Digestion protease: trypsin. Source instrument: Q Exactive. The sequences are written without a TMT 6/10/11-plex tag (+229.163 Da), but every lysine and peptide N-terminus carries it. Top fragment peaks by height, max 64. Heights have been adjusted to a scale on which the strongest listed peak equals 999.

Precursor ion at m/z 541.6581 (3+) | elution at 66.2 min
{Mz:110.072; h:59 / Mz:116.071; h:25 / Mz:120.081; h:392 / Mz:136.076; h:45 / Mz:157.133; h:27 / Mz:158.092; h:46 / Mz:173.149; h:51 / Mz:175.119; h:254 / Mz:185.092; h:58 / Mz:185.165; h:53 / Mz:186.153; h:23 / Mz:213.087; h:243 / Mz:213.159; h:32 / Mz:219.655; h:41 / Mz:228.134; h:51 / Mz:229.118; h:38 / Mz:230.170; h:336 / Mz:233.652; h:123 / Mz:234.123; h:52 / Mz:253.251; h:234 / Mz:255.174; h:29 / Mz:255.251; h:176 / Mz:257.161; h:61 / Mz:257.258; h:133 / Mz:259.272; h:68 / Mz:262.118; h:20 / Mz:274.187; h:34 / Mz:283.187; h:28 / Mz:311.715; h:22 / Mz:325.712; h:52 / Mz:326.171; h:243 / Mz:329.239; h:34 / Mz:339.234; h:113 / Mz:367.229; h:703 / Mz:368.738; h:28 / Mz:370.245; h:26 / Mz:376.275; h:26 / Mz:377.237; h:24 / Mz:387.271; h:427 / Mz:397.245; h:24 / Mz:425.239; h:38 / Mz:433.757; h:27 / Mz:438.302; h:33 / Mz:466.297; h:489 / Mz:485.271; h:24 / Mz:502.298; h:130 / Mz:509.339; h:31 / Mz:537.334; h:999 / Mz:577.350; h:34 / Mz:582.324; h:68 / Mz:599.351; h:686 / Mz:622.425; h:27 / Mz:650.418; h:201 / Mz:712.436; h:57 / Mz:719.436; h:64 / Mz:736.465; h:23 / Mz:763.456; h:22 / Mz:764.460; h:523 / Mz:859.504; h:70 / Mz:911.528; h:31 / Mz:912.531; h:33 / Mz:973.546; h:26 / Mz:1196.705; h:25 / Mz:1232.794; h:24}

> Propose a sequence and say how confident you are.
HVALNFLPDLVR, probability 99%

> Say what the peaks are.
175.119 -> y_1+; 274.187 -> y_2+; 387.271 -> y_3+; 502.298 -> y_4+; 599.351 -> y_5+; 712.436 -> y_6+; 859.504 -> y_7+; 973.546 -> y_8+; 367.229 -> b_1+; 466.297 -> b_2+; 233.652 -> b_2++; 537.334 -> b_3+; 650.418 -> b_4+; 325.712 -> b_4++; 764.460 -> b_5+; 911.528 -> b_6+; 158.092 -> y_1-NH3+; 257.161 -> y_2-NH3+; 370.245 -> y_3-NH3+; 485.271 -> y_4-NH3+; 582.324 -> y_5-NH3+; 339.234 -> a_1+; 438.302 -> a_2+; 509.339 -> a_3+; 622.425 -> a_4+; 736.465 -> a_5+; 185.092 -> internal-PD-CO; 185.165 -> internal-LV-CO; 213.087 -> internal-PD; 213.159 -> internal-LV; 228.134 -> internal-LN; 229.118 -> internal-DL; 234.123 -> internal-NF-CO; 262.118 -> internal-NF; 326.171 -> internal-LPD; 425.239 -> internal-PDLV; 110.072 -> H immonium; 120.081 -> F immonium; 230.170 -> whole tag; 912.531 -> b_6+ M+1

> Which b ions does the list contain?
b1, b2, b3, b4, b5 and b6.

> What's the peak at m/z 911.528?
m/z 911.528: b_6+, the first 6 residues (HVALNF), charge 1+.

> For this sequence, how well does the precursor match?
The computed m/z is 541.6575; the error is therefore +1.1 ppm.

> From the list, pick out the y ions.
y1, y2, y3, y4, y5, y6, y7 and y8.